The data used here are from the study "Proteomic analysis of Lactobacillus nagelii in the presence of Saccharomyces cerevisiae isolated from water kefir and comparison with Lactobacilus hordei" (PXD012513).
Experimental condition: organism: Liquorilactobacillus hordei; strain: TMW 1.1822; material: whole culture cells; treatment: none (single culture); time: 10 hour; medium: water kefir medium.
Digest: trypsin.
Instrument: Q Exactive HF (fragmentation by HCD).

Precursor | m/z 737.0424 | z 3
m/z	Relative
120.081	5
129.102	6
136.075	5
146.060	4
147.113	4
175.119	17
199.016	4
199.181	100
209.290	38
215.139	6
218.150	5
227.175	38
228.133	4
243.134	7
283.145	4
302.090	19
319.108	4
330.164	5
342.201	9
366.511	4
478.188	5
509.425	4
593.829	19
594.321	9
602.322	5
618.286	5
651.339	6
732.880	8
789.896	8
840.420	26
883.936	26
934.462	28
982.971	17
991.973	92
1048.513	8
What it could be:
1. LLDTSTNYDSEGIVGEAIRR (99%)
PTMs: none
Theoretical neutral mass: 2208.1022 Da
Error: +1.4 ppm
Intensity explained: 74%
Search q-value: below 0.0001
Observed mass: 2208.105 Da
Order taken from the database: S10-R19
Ion assignments: 136.075 = immonium Y; 175.119 = y1; 199.181 = a2; 227.175 = b2; 330.164 = LDT internal; 342.201 = b3; 593.829 = y11++; 651.339 = y12++; 732.880 = y13++; 789.896 = y14++; 840.420 = y15++; 883.936 = y16++; 934.462 = y17++; 982.971 = y18-H2O++; 991.973 = y18++; 1048.513 = y19++